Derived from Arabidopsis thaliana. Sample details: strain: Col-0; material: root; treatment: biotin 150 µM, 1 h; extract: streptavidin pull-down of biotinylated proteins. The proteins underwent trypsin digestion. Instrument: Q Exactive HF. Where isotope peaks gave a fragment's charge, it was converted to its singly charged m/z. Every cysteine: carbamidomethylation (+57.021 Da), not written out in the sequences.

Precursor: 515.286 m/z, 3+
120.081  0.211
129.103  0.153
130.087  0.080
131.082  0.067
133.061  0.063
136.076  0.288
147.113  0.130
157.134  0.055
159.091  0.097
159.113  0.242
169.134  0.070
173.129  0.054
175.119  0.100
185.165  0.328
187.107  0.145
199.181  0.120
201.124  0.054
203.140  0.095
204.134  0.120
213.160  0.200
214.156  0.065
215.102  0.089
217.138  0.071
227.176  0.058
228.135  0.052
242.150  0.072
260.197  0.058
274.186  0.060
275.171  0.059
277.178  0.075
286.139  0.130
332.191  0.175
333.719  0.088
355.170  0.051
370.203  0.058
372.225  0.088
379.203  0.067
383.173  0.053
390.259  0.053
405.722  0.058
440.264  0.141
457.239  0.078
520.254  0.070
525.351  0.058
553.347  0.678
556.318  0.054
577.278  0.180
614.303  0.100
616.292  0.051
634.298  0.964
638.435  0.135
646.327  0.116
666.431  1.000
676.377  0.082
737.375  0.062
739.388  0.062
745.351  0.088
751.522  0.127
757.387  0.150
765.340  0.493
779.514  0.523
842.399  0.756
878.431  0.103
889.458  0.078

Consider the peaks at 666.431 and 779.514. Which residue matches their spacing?
Measured gap 113.083 versus residue mass 113.084: a match to leucine or isoleucine (L/I).

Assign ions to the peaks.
{"147.113": "y1", "204.134": "y2", "275.171": "y3", "332.191": "y4", "520.254": "y6", "577.278": "y7", "634.298": "y8", "765.340": "y9", "383.173": "y9²⁺", "878.431": "y10", "440.264": "b4", "553.347": "b5", "277.178": "b5²⁺", "666.431": "b6", "333.719": "b6²⁺", "779.514": "b7", "390.259": "b7²⁺", "129.103": "y1-H2O", "130.087": "y1-NH3", "187.107": "y2-NH3", "525.351": "a5", "638.435": "a6", "751.522": "a7", "185.165": "int VL-CO", "199.181": "int LL-CO", "213.160": "int VL", "227.176": "int LL"}

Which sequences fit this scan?
RSPVLLLMGGGMGAGK (confidence 99%)